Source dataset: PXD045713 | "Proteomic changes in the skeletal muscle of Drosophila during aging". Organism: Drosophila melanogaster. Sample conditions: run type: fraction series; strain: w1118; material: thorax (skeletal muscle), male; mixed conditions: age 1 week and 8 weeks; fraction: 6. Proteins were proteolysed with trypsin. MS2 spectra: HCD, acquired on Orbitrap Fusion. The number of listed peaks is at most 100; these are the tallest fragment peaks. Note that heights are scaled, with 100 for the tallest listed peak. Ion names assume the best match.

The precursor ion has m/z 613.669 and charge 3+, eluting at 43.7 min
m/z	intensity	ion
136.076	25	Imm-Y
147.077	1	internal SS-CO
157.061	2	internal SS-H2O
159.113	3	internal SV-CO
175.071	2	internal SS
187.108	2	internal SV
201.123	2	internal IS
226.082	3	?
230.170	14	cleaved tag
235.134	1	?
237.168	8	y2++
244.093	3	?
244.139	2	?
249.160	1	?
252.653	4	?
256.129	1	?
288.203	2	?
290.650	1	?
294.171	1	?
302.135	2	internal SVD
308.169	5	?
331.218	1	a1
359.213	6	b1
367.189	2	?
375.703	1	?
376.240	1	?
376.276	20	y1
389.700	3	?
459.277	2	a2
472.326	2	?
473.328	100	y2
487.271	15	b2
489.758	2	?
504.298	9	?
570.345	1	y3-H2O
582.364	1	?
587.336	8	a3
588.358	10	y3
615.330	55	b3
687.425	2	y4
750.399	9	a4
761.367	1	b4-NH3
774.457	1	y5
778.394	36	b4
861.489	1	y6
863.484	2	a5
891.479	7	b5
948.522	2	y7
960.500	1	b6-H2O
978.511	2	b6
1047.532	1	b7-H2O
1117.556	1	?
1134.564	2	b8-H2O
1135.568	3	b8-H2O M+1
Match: [TMT6plex]-EQQYISSSVDPK[TMT6plex] 0.99
Share of listed intensity explained: 88%; Cleavages seen: 11 of 11; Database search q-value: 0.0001; Protein match: Protein 4.1 homolog (cora, Q9V8R9)